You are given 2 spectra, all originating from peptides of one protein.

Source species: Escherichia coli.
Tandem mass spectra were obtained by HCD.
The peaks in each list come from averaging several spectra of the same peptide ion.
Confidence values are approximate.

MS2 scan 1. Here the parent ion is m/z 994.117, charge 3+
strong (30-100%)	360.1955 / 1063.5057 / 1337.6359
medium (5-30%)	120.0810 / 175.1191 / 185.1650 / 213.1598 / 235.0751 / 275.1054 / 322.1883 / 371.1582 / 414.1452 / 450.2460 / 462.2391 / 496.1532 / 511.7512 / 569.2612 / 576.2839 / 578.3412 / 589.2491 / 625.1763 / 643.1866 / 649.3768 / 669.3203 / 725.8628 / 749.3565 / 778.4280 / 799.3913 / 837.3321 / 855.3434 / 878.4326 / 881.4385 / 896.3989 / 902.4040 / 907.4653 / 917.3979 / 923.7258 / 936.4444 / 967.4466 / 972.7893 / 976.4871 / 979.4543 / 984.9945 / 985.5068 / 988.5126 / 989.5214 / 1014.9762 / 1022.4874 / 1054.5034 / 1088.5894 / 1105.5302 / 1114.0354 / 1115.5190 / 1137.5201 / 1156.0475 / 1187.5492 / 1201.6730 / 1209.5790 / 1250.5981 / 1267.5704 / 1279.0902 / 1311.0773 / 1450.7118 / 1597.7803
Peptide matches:
- LVM(ox)SC(cam)M(ox)TPASDGTFISIDDEEAKQFR (confidence 99%)
Marked peaks: immonium F 120.08, y1 175.12, a2 185.17, b2 213.16, internal M(ox)S 235.08, y2 322.19, b3 360.20, internal PASD 371.16, y3 450.25, internal SC(cam)M(ox)T 496.15, y8²⁺ 511.75, y9²⁺ 569.26, y4 578.34, b5-H2O 589.25, y5 649.38, y11²⁺ 669.32, y12²⁺ 725.86, y6 778.43, y13²⁺ 799.39, b7-H2O 837.33, b7 855.34, y15²⁺ 878.43, y7 907.47, precursor-CH4SO³⁺ 972.79, y17²⁺ 979.45, y18²⁺ 1014.98, y8 1022.49, y19-H2O²⁺ 1054.50, y19²⁺ 1063.51, y20-NH3²⁺ 1105.53, y20²⁺ 1114.04, y9 1137.52, y21²⁺ 1187.55, y10 1250.60, y22²⁺ 1267.57, y23-CH4SO²⁺ 1279.09, y23²⁺ 1311.08, y11 1337.64, y12 1450.71, y13 1597.78

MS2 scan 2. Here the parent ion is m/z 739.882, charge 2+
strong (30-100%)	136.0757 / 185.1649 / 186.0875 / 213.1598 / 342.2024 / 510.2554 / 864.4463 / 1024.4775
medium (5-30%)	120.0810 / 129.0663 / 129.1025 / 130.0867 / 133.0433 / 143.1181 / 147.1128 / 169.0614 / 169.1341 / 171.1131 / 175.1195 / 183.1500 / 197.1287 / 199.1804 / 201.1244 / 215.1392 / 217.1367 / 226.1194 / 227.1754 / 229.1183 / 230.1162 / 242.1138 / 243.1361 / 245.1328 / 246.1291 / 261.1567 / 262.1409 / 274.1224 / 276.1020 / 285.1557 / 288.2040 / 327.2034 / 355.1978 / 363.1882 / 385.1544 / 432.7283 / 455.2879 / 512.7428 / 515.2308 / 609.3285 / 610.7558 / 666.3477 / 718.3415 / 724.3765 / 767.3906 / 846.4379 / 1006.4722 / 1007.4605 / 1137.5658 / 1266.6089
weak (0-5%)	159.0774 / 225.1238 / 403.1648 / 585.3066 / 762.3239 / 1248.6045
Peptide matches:
- LVEIC(cam)PTGVFTDK (confidence 99%)
Marked peaks: immonium F 120.08, y1-H2O 129.10, y1-NH3 130.09, immonium C(cam) 133.04, y1 147.11, internal TG 159.08, a2 185.16, internal VE-CO 201.12, b2 213.16, internal EI-CO 215.14, internal EI-H2O 225.12, internal VE 229.12, internal EI 243.14, internal IC(cam)-CO 246.13, y2 262.14, internal IC(cam) 274.12, b3 342.20, internal PTGV 355.20, y3 363.19, internal EIC(cam)-H2O 385.15, internal EIC(cam) 403.16, y8²⁺ 432.73, b4 455.29, y4 510.26, y9²⁺ 512.74, y5 609.33, y6 666.35, y7 767.39, y8-H2O 846.44, y8 864.45, y9-H2O 1006.47, y9-NH3 1007.46, y9 1024.48, y10 1137.57, y11-H2O 1248.60, y11 1266.61

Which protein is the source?
NADH-quinone oxidoreductase subunit G (nuoG, P33602).

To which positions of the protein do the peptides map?
LVMSCMTPASDGTFISIDDEEAKQFR (63-88), LVEICPTGVFTDK (197-209).

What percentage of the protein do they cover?
Of the 908 residues in the protein, the peptides cover 39, or 4%.